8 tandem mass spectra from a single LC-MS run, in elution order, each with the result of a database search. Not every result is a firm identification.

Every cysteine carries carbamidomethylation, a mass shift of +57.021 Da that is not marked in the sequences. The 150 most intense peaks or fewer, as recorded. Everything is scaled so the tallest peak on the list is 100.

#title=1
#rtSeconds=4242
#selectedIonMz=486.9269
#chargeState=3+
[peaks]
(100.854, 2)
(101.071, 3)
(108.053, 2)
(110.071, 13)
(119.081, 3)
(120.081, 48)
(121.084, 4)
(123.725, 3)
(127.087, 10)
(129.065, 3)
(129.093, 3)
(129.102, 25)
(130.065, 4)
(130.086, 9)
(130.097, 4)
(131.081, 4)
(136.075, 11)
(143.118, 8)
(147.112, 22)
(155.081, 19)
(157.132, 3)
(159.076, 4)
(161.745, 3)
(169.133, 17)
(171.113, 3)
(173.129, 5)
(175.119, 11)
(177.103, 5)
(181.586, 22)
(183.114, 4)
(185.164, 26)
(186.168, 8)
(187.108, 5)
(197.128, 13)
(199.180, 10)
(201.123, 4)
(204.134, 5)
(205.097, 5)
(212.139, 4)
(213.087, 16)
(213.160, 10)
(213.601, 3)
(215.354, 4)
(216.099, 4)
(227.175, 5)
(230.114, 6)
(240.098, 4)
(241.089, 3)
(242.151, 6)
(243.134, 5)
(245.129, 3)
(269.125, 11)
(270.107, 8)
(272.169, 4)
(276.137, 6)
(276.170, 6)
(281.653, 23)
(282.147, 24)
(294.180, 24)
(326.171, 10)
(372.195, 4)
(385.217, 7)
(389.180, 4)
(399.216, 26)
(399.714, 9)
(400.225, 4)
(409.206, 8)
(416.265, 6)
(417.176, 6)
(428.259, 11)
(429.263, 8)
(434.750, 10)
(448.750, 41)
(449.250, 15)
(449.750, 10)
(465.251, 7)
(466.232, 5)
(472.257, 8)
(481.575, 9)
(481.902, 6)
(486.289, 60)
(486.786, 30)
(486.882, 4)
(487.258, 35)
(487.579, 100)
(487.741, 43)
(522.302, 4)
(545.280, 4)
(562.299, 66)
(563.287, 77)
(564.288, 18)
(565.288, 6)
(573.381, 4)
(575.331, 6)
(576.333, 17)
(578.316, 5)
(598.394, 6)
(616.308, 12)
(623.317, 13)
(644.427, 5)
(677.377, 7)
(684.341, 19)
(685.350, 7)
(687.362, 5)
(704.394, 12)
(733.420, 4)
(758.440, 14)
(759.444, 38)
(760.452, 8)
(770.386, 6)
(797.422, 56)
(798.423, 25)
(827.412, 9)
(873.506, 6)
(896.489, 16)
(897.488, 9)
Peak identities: 147.112 (y1), 294.180 (y2), 409.206 (y3), 466.232 (y4), 563.287 (y5), 282.147 (y5++), 276.137 (b2), 472.257 (b4), 684.341 (b6), 797.422 (b7), 399.216 (b7++), 896.489 (b8), 448.750 (b8++), 129.102 (y1-H2O), 130.086 (y1-NH3), 276.170 (y2-H2O), 212.139 (b2-CH4SO), 733.420 (b7-CH4SO), 270.107 (int PGN(deam)), 326.171 (int PDL), 417.176 (int PGN(deam)F), 120.081 (F immonium), 121.084 (F immonium 13C), 399.714 (b7++ 13C), 449.250 (b8++ 13C), 449.750 (b8++ 13C2), 564.288 (y5 13C), 565.288 (y5 13C2), 685.350 (b6 13C), 798.423 (b7 13C), 897.488 (b8 13C)
Top hit: M(ox)KPVPDLVPGN(deam)FK [90%]; else MKP(ox)VPDLVPGN(deam)FK [5%]
Positional isomers that this scan does not fully resolve.
Precursor error: +0.0 ppm | Bonds covered: 9 of 12 | From protein: Fibrinogen alpha chain (FGA, P02671) | Protein positions: 226-238 | Species: Homo sapiens | Residues whose order the peaks leave open: M1-K2, P3-V4, P5-D6

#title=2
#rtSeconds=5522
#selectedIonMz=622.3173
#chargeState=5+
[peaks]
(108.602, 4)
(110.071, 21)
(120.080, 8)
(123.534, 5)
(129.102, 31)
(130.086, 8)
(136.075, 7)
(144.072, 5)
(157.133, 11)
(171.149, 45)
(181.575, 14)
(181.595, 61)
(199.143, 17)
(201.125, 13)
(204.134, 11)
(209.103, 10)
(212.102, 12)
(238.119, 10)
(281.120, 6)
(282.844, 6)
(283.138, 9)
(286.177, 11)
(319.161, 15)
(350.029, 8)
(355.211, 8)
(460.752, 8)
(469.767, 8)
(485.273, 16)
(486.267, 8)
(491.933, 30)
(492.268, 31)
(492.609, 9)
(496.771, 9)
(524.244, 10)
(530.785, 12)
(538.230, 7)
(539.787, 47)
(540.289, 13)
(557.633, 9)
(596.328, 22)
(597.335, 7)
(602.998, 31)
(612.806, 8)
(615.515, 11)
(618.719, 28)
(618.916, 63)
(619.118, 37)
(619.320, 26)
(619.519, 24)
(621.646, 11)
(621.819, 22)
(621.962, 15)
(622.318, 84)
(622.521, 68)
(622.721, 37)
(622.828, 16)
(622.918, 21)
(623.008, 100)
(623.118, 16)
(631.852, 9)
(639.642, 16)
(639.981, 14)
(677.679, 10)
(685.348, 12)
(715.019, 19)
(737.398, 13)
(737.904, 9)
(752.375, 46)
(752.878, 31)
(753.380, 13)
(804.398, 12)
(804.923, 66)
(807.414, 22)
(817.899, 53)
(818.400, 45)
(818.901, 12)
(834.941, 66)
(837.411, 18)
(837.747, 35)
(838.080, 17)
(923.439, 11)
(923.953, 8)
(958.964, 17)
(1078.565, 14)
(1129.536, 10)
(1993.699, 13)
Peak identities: 355.211 (y3), 492.268 (y4), 807.414 (y7), 460.752 (y8++), 1078.565 (y10), 539.787 (y10++), 596.328 (y11++), 631.852 (y12++), 737.398 (y14++), 491.933 (y14+++), 837.411 (y24+++), 485.273 (b5), 752.375 (b15++), 817.899 (b16++), 923.439 (b18++), 958.964 (b19++), 639.642 (b19+++), 129.102 (y1-H2O), 130.086 (y1-NH3), 530.785 (y10-H2O++), 618.719 (precursor-H2O^5), 618.916 (precursor-NH3^5), 622.318 (precursor^5), 201.125 (int LS), 209.103 (int AH), 212.102 (int PN), 286.177 (int ALT), 110.071 (H immonium), 540.289 (y10++ 13C), 619.118 (precursor-NH3^5 13C), 619.320 (precursor-NH3^5 13C2), 619.519 (precursor-NH3^5 13C3), 622.521 (precursor^5 13C), 622.721 (precursor^5 13C2), 622.918 (precursor^5 13C3), 639.981 (b19+++ 13C), 737.904 (y14++ 13C), 752.878 (b15++ 13C), 753.380 (b15++ 13C2), 818.400 (b16++ 13C), 818.901 (b16++ 13C2), 837.747 (y24+++ 13C), 838.080 (y24+++ 13C2)
Top hit: KVADALTN(-nh3)AVAHVDDMPNALSALSDLHAHK [35%]

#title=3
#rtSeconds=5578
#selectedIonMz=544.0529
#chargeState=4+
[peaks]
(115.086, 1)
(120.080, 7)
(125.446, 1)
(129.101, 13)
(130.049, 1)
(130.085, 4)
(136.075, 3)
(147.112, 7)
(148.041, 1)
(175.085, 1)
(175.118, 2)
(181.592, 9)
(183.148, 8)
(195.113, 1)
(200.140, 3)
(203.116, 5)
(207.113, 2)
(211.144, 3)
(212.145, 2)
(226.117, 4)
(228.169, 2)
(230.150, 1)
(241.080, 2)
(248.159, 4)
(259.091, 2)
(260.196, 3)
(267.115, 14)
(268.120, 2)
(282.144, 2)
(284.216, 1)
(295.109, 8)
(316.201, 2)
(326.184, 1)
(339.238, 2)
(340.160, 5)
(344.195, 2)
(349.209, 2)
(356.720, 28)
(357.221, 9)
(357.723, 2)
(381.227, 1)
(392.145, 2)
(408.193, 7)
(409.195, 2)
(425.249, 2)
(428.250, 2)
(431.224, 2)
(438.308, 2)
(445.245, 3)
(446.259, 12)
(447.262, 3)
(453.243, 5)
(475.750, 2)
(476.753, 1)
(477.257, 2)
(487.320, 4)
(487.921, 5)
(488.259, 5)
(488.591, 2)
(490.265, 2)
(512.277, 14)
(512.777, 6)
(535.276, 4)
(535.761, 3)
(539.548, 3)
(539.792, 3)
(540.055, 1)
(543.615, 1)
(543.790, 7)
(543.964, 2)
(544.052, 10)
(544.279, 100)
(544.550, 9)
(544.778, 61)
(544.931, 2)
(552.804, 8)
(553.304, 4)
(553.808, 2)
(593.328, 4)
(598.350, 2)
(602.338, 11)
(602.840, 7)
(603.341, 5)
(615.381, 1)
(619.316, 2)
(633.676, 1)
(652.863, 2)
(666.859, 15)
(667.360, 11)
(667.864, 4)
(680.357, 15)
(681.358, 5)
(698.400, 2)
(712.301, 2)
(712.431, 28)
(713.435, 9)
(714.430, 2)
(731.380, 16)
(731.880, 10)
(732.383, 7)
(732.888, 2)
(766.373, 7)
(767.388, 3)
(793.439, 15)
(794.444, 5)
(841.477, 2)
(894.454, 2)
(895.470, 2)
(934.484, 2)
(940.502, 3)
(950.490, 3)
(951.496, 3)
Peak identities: 147.112 (y1), 260.196 (y2), 487.320 (y4), 615.381 (y5), 712.431 (y6), 356.720 (y6++), 841.477 (y7), 228.169 (b2), 490.265 (b4), 766.373 (b6), 552.804 (b9++), 602.338 (b10++), 666.859 (b11++), 731.380 (b12++), 487.921 (b12+++), 129.101 (y1-H2O), 130.085 (y1-NH3), 598.350 (y5-NH3), 211.144 (b2-NH3), 593.328 (b10-H2O++), 539.548 (precursor-H2O++++), 539.792 (precursor-NH3++++), 544.052 (precursor++++), 226.117 (int PQ), 241.080 (int EE-H2O), 259.091 (int EE), 339.238 (int KPL), 340.160 (int PQN), 392.145 (int FDE), 438.308 (int KPLV), 453.243 (int PQNL), 120.080 (F immonium), 357.221 (y6++ 13C), 357.723 (y6++ 13C2), 488.259 (b12+++ 13C), 488.591 (b12+++ 13C2), 553.304 (b9++ 13C), 553.808 (b9++ 13C2), 602.840 (b10++ 13C), 603.341 (b10++ 13C2), 667.360 (b11++ 13C), 667.864 (b11++ 13C2), 713.435 (y6 13C), 731.880 (b12++ 13C), 732.383 (b12++ 13C2), 732.888 (b12++ 13C3)
Top hit: KVFDEFKPLVEEPQNLIK [99%]
Precursor error: -0.3 ppm | Bonds covered: 11 of 17 | From protein: Albumin (ALB, P02768) | Protein positions: 396-413 | Species: Homo sapiens | Residues whose order the peaks leave open: K1-V2, F3-D4, E5-F6, K7-L9, N15-L16

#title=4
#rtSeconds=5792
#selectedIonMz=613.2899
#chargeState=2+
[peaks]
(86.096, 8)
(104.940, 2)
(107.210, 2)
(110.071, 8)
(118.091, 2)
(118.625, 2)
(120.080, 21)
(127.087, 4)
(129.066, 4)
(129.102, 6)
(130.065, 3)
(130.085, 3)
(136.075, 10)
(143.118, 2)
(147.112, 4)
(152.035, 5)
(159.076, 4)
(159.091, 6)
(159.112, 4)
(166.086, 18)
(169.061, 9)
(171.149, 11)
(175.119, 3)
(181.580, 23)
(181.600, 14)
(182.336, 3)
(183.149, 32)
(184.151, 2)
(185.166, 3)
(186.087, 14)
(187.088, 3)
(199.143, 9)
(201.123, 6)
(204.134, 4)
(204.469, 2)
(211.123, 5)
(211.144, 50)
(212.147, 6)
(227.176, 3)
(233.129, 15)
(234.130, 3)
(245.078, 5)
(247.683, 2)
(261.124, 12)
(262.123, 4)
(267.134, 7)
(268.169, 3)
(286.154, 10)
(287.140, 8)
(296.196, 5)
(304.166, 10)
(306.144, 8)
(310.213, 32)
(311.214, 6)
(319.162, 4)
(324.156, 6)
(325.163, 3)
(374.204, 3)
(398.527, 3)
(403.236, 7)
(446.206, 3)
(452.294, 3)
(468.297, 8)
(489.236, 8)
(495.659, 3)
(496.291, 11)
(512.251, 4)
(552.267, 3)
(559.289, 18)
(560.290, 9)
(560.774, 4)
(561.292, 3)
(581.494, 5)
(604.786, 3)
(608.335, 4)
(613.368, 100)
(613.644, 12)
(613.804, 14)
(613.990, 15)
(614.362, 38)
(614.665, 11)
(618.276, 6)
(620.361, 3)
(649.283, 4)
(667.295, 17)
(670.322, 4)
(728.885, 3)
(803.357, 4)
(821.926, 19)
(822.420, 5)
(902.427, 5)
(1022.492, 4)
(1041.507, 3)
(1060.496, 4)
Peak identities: 166.086 (y1), 267.134 (y2), 324.156 (y3), 552.267 (y5), 667.295 (y6), 186.087 (b2), 446.206 (b4), 559.289 (b5), 803.357 (b7), 902.427 (b8), 1060.496 (b10), 306.144 (y3-H2O), 649.283 (y6-H2O), 1022.492 (y9-H2O), 169.061 (b2-NH3), 489.236 (int PYID), 618.276 (int PYIDE), 86.096 (L/I immonium), 120.080 (F immonium), 136.075 (Y immonium), 560.290 (b5 13C), 561.292 (b5 13C2)
Top hit: GQPYIDEVGTF [99%]
Precursor error: -0.8 ppm | Bonds covered: 8 of 10 | From protein: Myelin protein P0 (MPZ, P25189) | Protein positions: 85-95 | Species: Homo sapiens | Residues whose order the peaks leave open: G1-Q2, P3-Y4

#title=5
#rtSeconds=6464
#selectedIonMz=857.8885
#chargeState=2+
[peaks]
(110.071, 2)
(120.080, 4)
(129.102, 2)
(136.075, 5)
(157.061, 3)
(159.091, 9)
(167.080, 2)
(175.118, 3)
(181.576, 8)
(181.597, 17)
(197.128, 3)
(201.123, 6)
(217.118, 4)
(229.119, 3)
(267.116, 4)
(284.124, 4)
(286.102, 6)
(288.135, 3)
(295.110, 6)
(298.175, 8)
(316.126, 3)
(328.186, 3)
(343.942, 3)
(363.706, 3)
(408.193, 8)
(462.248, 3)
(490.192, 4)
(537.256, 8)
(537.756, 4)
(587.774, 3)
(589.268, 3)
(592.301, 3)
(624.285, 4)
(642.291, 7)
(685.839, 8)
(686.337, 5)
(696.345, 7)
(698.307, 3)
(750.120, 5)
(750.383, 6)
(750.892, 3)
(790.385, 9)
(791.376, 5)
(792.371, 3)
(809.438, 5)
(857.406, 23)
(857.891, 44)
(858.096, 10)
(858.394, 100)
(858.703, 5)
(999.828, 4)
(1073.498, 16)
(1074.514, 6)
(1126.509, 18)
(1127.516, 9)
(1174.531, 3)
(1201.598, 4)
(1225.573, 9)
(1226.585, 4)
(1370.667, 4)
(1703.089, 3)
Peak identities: 175.118 (y1), 462.248 (y3), 696.345 (y5), 809.438 (y6), 1126.509 (y9), 1225.573 (y10), 490.192 (b4), 589.268 (b5), 157.061 (b2-H2O), 286.102 (b3-H2O), 857.891 (precursor++), 120.080 (F immonium), 159.091 (W immonium), 1127.516 (y9 13C), 1226.585 (y10 13C)
Top hit: SSEWVSDDISFTWR [90%]
Precursor error: -0.6 ppm | Bonds covered: 6 of 13 | From protein: Myelin protein P0 (MPZ, P25189) | Protein positions: 54-67 | Species: Homo sapiens | Residues whose order the peaks leave open: S1-W4, S6-D8, S10-F11, T12-W13

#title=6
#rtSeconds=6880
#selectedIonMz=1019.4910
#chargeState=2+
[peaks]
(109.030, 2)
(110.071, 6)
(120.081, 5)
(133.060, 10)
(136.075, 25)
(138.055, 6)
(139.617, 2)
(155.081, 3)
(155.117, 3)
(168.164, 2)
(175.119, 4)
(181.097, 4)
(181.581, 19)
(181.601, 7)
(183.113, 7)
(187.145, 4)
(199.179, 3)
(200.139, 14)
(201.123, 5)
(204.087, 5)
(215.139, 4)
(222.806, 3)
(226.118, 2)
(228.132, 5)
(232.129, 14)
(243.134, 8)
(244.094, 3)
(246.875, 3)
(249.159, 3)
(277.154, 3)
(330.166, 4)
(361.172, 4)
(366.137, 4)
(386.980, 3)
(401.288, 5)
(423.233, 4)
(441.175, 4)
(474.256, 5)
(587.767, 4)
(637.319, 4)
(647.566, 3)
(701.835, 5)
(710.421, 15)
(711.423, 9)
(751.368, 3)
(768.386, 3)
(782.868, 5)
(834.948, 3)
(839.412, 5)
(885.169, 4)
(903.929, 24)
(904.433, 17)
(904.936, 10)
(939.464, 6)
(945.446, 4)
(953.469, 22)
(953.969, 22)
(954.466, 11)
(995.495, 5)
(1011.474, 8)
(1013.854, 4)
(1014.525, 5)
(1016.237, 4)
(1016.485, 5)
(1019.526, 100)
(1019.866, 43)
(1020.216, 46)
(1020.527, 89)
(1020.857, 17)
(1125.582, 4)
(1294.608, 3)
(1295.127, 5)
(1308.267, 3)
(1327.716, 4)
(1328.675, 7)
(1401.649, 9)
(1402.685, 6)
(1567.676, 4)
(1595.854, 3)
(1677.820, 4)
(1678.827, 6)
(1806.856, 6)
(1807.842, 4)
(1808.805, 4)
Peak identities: 133.060 (y1), 232.129 (y2), 361.172 (y3), 474.256 (y4), 637.319 (y5), 228.132 (b2), 768.386 (b7), 1401.649 (b12), 1677.820 (b14), 1806.856 (b15), 751.368 (b7-NH3), 200.139 (a2), 441.175 (int NYY), 136.075 (Y immonium), 1678.827 (b14 13C)
Top hit: NIPTVNENLENYYLEVN [90%]
Precursor error: -0.8 ppm | Bonds covered: 7 of 16 | From protein: Lumican (LUM, P51884) | Protein positions: 268-284 | Species: Homo sapiens | Residues whose order the peaks leave open: N1-I2, P3-E7, N8-Y12

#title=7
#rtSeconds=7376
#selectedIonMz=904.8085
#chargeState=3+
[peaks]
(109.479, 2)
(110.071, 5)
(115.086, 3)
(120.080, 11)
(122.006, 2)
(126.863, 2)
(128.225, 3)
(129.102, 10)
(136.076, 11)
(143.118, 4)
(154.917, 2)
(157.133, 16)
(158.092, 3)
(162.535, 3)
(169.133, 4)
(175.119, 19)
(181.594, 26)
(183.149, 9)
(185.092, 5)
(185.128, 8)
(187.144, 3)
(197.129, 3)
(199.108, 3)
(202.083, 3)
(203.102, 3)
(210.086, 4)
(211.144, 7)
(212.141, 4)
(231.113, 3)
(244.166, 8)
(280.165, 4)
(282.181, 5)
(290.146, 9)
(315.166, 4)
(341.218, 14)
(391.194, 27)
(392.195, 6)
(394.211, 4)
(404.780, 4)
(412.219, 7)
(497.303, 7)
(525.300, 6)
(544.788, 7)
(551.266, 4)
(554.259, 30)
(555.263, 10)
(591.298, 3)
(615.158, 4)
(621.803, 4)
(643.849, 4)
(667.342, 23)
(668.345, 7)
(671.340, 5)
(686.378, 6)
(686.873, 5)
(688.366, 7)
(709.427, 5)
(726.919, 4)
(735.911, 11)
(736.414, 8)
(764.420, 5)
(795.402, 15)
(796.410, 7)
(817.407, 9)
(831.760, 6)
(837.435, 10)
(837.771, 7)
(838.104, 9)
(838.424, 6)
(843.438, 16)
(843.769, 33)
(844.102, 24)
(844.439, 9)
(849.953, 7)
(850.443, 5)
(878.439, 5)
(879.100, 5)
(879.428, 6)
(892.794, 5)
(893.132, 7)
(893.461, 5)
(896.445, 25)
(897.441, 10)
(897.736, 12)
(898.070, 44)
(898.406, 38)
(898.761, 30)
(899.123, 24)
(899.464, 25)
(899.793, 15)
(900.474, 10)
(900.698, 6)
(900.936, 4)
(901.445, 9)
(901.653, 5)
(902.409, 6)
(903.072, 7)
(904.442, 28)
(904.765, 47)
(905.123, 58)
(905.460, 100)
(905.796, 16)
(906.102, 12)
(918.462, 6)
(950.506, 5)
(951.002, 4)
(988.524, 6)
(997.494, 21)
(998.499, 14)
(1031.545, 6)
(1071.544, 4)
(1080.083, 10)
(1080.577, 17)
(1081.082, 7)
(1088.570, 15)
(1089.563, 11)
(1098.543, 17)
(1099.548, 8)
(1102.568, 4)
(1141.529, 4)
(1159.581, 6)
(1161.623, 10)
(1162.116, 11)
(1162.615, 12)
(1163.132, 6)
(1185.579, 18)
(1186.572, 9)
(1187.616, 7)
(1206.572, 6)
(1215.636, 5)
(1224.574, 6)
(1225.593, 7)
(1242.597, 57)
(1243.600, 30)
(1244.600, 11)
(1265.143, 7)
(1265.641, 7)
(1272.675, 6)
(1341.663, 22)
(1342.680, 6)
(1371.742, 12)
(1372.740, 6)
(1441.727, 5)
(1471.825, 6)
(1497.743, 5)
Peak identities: 175.119 (y1), 290.146 (y2), 391.194 (y3), 554.259 (y4), 667.342 (y5), 795.402 (y6), 896.445 (y7), 997.494 (y8), 1098.543 (y9), 1185.579 (y10), 1242.597 (y11), 621.803 (y11++), 1341.663 (y12), 671.340 (y12++), 1497.743 (y14), 1159.581 (y21++), 843.438 (y23+++), 185.128 (b2), 282.181 (b3), 709.427 (b7), 1102.568 (b10), 1272.675 (b12), 1371.742 (b13), 158.092 (y1-NH3), 878.439 (y7-H2O), 1224.574 (y11-H2O), 157.133 (a2), 899.123 (precursor-NH3+++), 183.149 (int LP-CO), 185.092 (int TT-H2O), 202.083 (int SN), 203.102 (int TT), 211.144 (int LP), 315.166 (int LSN), 412.219 (int PLSN), 525.300 (int PLSNL), 688.366 (int PLSNLY), 136.076 (Y immonium), 392.195 (y3 13C), 555.263 (y4 13C), 668.345 (y5 13C), 796.410 (y6 13C), 843.769 (y23+++ 13C), 844.102 (y23+++ 13C2), 844.439 (y23+++ 13C3), 897.441 (y7 13C), 899.464 (precursor-NH3+++ 13C), 899.793 (precursor-NH3+++ 13C2), 998.499 (y8 13C), 1099.548 (y9 13C), 1243.600 (y11 13C), 1244.600 (y11 13C2), 1372.740 (b13 13C)
Top hit: ALPLSNLYETLGVVGSTTTQLYTDR [99%]
Precursor error: +0.7 ppm | Bonds covered: 19 of 24 | From protein: Transforming growth factor-beta-induced protein ig-h3 (TGFBI, Q15582) | Protein positions: 100-124 | Species: Homo sapiens | Residues whose order the peaks leave open: A1-L2, S5-L7, Y8-T10

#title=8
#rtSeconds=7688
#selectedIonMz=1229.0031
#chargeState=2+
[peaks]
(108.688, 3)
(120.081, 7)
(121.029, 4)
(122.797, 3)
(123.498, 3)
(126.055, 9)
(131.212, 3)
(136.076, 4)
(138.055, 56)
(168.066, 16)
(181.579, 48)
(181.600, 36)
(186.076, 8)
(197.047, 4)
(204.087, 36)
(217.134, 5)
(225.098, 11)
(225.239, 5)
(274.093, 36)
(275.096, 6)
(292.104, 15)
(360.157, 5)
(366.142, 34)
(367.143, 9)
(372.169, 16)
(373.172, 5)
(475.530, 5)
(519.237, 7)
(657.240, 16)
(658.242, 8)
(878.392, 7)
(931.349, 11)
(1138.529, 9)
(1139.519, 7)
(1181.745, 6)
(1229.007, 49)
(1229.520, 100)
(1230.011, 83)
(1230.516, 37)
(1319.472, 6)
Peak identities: 931.349 (y7), 1319.472 (y10), 225.098 (b2), 372.169 (b3), 519.237 (b4), 878.392 (b7), 1138.529 (b9), 1229.007 (precursor++), 120.081 (F immonium), 136.076 (Y immonium), 373.172 (b3 13C)
Top hit: SHFFPFDLFPMCPFGCQCY [90%]
Precursor error: +1.2 ppm | Bonds covered: 6 of 18 | From protein: Asporin (ASPN, Q9BXN1) | Protein positions: 64-82 | Species: Homo sapiens | Residues whose order the peaks leave open: S1-H2, P5-D7, L8-F9, P10-C12, P13-Y19

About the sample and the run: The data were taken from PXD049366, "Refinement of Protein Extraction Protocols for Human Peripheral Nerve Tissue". The sample was prepared from Homo sapiens. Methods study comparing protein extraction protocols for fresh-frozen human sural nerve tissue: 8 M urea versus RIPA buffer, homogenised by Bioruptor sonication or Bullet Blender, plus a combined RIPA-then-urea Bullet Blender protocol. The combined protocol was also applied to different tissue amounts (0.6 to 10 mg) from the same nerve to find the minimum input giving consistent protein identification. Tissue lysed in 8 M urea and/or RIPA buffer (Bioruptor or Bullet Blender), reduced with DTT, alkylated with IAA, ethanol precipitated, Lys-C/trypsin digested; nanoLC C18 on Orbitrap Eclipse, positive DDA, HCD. Experimental condition: material: sural nerve tissue, fresh frozen; extract: RIPA buffer, Bullet Blender. Cleaved with trypsin. Fragmentation: HCD; instrument: Orbitrap Eclipse.